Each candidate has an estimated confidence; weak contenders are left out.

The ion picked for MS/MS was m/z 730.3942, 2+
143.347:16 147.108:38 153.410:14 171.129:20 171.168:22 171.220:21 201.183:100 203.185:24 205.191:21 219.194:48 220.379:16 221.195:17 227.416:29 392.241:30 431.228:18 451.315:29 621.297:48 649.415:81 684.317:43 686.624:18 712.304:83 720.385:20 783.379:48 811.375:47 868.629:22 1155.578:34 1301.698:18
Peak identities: b1 at 392.241, y1 at 451.315, y3 at 649.415, a3 at 684.317, b3 at 712.304, a4 at 783.379, b4 at 811.375
Likeliest peptide: [iTRAQ8plex]-SC[Carbamidomethyl]C[Carbamidomethyl]VPTK[iTRAQ8plex] (likely, 80%); or other (unlikely, 20%)
Neutral mass: 1458.774 Da

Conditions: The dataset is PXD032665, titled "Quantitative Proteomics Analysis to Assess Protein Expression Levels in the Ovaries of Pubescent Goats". Sample species: Capra hircus. Sample details: strain: Anhui white goat; material: ovary; itraq mix: prepubertal and pubertal ovaries. For digestion, trypsin was used. Instrument for these spectra: Q Exactive HF.